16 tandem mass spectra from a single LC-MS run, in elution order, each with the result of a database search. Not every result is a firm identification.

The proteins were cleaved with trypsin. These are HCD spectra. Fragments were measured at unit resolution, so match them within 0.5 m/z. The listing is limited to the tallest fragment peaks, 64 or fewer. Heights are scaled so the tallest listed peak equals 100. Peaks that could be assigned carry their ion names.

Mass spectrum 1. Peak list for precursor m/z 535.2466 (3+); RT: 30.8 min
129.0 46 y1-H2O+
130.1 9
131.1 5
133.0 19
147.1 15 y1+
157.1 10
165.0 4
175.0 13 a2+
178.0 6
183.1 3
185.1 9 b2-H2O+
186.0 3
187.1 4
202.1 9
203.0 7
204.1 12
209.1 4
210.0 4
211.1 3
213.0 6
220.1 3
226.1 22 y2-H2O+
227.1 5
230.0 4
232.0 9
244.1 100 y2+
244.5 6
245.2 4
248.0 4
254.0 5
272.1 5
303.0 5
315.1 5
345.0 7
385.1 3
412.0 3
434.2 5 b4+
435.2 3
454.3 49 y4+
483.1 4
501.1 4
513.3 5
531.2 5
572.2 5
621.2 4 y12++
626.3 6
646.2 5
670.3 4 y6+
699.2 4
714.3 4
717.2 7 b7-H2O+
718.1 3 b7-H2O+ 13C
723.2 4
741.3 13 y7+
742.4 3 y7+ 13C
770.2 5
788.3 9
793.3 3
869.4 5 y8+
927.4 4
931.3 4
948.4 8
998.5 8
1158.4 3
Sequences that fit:
- N(deam)SC(cam)AADDKATDPLPK (good, 95%)
Modified residues: deamidation on N1 and carbamidomethylation on C3 | Precursor error: -1.0 ppm

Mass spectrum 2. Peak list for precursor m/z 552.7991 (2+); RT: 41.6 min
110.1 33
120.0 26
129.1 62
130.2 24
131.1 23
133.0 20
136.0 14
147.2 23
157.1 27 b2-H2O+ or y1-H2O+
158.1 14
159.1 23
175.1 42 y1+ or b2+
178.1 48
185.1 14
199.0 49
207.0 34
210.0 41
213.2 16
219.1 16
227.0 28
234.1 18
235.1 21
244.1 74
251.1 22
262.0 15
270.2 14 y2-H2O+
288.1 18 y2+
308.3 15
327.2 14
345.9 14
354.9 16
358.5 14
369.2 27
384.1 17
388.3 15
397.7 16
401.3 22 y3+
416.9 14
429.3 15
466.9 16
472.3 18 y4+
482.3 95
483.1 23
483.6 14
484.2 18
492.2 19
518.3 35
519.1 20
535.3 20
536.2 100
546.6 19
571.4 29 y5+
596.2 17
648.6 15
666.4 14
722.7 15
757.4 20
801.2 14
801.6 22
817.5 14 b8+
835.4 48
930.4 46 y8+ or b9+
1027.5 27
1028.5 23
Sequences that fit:
- SSETEVALIR (good, 90%)
Modified residues: none | Precursor error: +1.3 ppm

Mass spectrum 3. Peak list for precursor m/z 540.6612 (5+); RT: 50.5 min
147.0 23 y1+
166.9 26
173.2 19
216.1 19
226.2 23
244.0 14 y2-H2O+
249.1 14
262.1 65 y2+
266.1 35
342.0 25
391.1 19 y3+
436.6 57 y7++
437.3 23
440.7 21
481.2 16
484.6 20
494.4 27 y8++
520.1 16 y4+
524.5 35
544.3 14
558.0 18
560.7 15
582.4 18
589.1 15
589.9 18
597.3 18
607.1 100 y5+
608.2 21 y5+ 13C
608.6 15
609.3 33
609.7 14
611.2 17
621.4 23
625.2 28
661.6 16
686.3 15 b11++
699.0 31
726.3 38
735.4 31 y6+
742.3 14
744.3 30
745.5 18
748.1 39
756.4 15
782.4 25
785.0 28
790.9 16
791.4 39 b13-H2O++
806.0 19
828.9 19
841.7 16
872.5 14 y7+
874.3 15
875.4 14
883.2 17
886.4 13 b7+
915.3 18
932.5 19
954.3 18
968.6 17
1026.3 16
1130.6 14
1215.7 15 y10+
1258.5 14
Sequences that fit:
- (cam)-LSQEFHSLEDKLDLDHKSEEDK (tentative, 45%)
- LSQEFH(cam)SLEDKLDLDHKSEEDK (speculative, 15%)

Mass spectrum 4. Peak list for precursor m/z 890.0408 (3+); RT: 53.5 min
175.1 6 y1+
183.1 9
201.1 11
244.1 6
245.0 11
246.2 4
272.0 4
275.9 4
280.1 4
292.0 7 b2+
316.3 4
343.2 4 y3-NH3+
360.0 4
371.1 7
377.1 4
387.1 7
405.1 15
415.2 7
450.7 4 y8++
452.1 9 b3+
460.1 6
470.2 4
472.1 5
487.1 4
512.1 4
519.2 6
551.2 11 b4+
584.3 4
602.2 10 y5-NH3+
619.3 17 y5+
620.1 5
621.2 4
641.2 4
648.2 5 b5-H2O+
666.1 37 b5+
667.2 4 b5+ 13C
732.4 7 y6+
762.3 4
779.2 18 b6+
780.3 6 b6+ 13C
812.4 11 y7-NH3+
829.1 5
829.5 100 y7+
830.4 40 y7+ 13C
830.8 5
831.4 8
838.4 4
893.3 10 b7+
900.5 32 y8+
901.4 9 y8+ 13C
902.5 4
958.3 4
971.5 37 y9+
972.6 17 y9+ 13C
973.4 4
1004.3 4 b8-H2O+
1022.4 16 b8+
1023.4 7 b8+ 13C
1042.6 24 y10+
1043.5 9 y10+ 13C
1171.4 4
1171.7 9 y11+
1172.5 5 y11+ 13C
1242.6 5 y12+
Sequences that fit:
- (cam)-M(ox)SC(cam)VDINEC(cam)DEAEAAAPLC(cam)VNAR (fair, 70%)

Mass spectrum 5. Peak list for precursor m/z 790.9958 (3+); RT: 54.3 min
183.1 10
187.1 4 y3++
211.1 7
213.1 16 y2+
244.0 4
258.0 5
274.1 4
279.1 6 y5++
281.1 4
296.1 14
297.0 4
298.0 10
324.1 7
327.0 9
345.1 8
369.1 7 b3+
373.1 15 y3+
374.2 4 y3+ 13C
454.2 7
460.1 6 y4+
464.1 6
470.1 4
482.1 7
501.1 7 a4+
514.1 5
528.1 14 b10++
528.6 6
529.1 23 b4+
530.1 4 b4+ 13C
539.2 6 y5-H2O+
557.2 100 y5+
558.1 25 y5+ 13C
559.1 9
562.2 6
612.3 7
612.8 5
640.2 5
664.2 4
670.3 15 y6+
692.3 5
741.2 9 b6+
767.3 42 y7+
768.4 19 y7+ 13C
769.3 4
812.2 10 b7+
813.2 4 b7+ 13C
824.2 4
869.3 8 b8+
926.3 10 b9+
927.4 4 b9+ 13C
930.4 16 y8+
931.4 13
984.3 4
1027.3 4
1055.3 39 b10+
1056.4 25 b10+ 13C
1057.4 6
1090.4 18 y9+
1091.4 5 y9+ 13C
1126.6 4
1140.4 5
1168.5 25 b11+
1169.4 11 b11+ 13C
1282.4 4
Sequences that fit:
- AC(cam)HC(cam)PDAGGELIC(cam)YPLPSC(cam)HG (firm, 99%)
Modified residues: carbamidomethylation on C2, carbamidomethylation on C4, carbamidomethylation on C13 and carbamidomethylation on C19 | Precursor error: +0.2 ppm

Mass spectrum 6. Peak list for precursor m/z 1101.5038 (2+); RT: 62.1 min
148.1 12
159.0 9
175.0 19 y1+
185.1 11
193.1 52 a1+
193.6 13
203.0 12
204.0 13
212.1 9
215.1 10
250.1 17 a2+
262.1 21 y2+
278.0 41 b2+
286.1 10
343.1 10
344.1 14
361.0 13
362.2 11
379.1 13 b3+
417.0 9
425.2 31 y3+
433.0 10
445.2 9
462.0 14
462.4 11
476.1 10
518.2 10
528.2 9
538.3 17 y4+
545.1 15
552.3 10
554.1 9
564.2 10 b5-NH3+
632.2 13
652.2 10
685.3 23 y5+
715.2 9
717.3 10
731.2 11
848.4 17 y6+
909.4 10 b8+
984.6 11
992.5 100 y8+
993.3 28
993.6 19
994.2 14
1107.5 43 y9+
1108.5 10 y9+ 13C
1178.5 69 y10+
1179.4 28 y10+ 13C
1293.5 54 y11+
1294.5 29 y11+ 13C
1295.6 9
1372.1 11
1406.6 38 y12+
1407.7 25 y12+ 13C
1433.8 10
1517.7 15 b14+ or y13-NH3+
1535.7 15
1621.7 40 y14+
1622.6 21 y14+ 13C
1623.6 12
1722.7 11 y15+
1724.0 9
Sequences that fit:
- (cam)-YGTTTSQLDADGSYFLYSR (tentative, 60%)

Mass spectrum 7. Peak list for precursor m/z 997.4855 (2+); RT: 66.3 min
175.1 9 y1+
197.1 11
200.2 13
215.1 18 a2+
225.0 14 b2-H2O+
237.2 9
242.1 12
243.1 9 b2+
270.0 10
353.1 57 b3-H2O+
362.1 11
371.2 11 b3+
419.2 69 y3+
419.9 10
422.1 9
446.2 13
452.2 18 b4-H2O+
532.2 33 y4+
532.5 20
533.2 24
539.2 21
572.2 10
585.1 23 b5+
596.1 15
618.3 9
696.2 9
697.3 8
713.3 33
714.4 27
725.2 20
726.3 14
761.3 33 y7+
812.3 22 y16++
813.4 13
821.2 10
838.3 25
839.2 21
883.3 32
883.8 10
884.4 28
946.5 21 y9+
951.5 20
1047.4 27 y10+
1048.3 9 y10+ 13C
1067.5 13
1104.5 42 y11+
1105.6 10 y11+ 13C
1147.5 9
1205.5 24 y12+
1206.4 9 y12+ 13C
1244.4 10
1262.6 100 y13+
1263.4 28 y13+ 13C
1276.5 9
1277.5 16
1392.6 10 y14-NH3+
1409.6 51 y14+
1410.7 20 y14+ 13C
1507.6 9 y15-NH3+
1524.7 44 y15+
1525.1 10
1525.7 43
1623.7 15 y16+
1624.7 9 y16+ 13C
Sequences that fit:
- ELQVDFGTGTGQGGDIPFR (firm, 99%)
Modified residues: none | Precursor error: +1.2 ppm

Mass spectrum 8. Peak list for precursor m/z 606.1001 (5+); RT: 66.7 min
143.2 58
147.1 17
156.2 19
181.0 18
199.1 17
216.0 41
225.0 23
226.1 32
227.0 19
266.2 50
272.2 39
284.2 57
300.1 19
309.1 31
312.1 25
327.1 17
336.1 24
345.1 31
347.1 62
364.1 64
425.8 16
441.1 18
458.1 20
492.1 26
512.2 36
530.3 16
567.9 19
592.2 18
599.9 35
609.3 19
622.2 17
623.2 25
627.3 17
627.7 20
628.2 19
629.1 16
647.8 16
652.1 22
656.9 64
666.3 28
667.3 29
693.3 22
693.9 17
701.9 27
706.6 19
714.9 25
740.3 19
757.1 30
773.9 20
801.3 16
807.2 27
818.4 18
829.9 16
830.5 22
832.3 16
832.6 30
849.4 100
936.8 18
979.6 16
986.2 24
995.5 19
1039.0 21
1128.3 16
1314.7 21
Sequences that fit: unidentified

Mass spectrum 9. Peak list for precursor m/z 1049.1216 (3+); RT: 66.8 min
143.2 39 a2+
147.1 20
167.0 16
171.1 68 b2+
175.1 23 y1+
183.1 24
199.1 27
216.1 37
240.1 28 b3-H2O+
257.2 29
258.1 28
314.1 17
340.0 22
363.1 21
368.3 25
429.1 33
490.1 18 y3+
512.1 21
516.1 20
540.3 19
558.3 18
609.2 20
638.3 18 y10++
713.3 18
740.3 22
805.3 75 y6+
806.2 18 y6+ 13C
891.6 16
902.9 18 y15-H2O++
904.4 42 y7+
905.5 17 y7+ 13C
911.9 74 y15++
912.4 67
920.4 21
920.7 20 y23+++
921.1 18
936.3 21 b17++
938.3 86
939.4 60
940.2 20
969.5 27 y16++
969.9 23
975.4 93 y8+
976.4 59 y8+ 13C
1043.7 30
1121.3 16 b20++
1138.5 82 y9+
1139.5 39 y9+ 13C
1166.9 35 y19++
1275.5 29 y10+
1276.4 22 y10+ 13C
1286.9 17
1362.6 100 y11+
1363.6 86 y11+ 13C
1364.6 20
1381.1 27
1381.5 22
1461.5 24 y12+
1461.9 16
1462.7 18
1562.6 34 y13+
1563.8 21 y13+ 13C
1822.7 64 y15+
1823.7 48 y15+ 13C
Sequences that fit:
- GLSQPTDDSC(cam)FDPYTVSHYAVGEEWER (firm, 99%)
Modified residues: carbamidomethylation on C10 | Precursor error: +0.7 ppm

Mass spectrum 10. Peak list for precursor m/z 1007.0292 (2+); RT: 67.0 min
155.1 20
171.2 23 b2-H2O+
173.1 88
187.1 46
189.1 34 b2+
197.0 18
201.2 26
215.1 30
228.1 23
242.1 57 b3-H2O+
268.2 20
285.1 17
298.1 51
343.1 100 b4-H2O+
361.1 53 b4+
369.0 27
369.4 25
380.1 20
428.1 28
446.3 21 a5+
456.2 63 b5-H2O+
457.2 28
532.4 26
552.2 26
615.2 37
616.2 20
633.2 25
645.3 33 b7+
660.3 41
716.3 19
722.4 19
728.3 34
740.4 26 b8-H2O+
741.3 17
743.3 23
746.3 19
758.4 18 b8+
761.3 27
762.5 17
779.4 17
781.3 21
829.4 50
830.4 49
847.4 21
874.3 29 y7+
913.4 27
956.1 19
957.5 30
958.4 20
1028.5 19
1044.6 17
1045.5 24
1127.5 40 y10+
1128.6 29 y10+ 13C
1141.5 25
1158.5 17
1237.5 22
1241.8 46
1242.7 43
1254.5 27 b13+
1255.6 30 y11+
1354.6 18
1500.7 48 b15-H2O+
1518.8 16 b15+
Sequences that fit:
- STATINGLKPGVDYTITVY (good, 90%)
Modified residues: none | Precursor error: -1.4 ppm

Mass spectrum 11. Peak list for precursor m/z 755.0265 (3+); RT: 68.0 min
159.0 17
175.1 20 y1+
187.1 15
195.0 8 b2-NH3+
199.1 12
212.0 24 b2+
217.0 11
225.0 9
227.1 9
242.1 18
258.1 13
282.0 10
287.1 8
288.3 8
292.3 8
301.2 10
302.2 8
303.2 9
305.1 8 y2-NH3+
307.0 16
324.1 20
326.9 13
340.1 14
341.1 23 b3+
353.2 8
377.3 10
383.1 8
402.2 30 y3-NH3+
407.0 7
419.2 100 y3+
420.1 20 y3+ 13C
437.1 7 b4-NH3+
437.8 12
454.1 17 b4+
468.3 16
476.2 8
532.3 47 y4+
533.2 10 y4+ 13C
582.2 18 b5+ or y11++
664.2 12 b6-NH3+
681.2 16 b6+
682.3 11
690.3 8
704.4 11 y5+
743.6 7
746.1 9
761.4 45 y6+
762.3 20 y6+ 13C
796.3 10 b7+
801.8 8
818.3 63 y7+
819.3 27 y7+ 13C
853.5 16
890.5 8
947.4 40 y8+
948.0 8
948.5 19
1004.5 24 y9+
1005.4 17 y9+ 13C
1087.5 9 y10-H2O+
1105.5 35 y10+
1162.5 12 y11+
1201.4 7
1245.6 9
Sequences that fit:
- NPELQVDFGTGTGEGGD(cam)IPFR (fair, 70%)

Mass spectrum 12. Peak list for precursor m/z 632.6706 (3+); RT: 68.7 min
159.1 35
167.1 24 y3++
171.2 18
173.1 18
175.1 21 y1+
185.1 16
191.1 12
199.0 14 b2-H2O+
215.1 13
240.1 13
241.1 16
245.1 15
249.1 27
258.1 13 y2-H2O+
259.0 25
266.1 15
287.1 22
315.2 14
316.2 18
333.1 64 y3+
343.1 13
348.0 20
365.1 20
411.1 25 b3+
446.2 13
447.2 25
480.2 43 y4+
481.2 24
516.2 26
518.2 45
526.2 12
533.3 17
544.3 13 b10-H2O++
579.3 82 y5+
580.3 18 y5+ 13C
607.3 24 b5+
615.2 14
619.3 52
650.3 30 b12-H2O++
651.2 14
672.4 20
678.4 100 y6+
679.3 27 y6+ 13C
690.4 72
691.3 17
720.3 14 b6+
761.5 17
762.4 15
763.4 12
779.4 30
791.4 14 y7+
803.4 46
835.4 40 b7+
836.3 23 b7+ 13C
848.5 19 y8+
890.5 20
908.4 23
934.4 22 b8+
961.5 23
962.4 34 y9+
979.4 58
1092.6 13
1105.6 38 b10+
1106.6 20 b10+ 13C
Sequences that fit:
- SEH(cam)PVIDVNGIVVFGTR (tentative, 50%)
- (cam)-SEHPVIDVNGIVVFGTR (speculative, 15%)
- QHVVSVEEALLATGQWK selected as M+1 (speculative, 15%)
- SE(cam)HPVIDVNGIVVFGTR (speculative, 5%)

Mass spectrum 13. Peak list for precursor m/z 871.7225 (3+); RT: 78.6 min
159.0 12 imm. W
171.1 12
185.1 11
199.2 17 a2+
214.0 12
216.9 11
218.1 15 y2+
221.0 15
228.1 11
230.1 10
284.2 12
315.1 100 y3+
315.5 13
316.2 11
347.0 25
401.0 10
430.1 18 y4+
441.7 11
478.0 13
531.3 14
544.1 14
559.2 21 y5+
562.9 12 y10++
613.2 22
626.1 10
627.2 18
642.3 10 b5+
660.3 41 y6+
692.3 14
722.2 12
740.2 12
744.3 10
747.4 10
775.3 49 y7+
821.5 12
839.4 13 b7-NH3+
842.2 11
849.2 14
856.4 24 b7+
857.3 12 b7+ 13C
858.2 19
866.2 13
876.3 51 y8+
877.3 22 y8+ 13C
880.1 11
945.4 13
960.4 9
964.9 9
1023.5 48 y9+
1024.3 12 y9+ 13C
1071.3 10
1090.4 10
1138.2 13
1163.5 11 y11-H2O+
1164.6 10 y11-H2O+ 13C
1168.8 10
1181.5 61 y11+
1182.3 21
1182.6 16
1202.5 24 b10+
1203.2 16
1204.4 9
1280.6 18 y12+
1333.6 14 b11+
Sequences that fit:
- LLNN(deam)WDVC(cam)ADMVGTFTDTEDPAK (tentative, 50%)
- LLN(deam)NWDVC(cam)ADMVGTFTDTEDPAK (speculative, 35%)

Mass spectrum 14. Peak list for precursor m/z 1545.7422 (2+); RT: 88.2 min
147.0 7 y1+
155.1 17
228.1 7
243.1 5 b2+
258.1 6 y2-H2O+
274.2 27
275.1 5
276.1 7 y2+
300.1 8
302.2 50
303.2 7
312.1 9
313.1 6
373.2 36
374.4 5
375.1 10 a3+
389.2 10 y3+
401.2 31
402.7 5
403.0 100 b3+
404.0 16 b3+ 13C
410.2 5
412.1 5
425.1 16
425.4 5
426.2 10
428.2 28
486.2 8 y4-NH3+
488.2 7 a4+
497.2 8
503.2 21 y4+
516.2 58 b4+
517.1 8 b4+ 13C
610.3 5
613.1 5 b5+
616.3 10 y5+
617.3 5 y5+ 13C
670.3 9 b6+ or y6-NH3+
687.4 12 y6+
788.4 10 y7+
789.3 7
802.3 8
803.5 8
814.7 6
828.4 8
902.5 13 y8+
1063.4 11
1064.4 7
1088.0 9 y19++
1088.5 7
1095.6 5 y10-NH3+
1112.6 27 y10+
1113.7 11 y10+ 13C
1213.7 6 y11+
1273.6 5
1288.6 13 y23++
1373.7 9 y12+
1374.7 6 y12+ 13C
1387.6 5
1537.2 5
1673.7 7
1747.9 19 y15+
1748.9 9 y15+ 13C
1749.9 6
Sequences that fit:
- C(pyrocam)VC(cam)LPGFVPSDKPNYC(cam)TPLNTALNLEK (fair, 75%)

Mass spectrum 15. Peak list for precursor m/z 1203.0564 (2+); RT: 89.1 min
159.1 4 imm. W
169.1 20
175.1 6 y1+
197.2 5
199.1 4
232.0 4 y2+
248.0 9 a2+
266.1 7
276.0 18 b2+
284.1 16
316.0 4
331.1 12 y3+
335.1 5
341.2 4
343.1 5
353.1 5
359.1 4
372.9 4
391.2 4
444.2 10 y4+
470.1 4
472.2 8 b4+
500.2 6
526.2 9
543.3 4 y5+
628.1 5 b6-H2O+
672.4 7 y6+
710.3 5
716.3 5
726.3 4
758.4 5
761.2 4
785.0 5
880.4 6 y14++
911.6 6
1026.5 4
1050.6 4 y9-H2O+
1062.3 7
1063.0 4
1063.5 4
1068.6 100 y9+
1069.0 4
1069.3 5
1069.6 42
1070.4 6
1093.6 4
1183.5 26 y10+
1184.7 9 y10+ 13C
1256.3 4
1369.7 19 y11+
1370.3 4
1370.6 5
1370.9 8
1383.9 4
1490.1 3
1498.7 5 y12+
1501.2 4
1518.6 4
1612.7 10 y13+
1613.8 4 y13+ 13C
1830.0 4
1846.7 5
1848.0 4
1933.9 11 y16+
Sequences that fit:
- DC(cam)PVSSFNEWDPLE(cam)EVIVGR (fair, 70%)

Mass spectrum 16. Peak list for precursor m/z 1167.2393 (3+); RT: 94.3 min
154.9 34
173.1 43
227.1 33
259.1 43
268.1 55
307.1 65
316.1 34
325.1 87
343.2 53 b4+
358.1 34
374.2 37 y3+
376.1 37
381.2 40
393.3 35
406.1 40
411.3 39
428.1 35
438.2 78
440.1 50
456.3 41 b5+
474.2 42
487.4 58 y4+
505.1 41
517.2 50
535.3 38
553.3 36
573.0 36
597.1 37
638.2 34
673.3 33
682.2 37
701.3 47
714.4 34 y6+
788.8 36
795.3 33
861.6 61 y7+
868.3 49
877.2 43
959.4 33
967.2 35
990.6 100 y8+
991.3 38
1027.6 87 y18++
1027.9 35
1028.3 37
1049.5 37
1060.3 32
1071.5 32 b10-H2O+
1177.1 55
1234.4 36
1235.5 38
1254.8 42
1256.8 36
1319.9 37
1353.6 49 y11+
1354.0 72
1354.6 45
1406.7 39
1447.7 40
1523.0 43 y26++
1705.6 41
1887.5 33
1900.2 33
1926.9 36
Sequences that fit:
- GPSTLDELFEELDKN(deam)GDGEVSFEEFQVLVKK (tentative, 60%)